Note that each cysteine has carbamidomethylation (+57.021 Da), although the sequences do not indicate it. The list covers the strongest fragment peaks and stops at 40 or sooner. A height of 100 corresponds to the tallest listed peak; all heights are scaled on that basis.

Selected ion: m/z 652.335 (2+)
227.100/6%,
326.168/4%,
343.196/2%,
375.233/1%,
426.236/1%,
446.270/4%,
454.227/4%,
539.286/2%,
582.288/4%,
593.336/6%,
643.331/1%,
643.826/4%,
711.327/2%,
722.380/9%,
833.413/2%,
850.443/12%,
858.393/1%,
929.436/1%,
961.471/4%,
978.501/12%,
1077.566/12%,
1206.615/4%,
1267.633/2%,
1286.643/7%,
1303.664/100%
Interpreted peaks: 375.233 -> y3, 446.270 -> y4, 593.336 -> y5, 722.380 -> y6, 850.443 -> y7, 978.501 -> y8, 1077.566 -> y9, 539.286 -> y9^2, 1206.615 -> y10, 227.100 -> b2, 326.168 -> b3, 454.227 -> b4, 582.288 -> b5, 711.327 -> b6, 858.393 -> b7, 929.436 -> b8, 833.413 -> y7-NH3, 961.471 -> y8-NH3, 426.236 -> a4, 643.331 -> prec-H2O^2, 643.826 -> prec-NH3^2, 1303.664 -> prec
Best hit: PEVQQEFASLR (confidence 99%)
Modified residues: none | Chemical formula: C57H90N16O19 | Matched intensity: 95% | Backbone bonds with an ion: 8 of 10 | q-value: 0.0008 | Protein: Ferritin (SAMN05444388_109126, A0A1M5S586) | Location: 83-93 | Observed mass: 1302.655 Da | Peptide ends: one end was not made by the enzyme

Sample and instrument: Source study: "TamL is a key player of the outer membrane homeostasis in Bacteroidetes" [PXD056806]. The specimen is from Flavobacterium johnsoniae. Sample conditions: medium: CYE medium. The peptides result from digestion with trypsin. Mass spectrometer used: timsTOF Pro.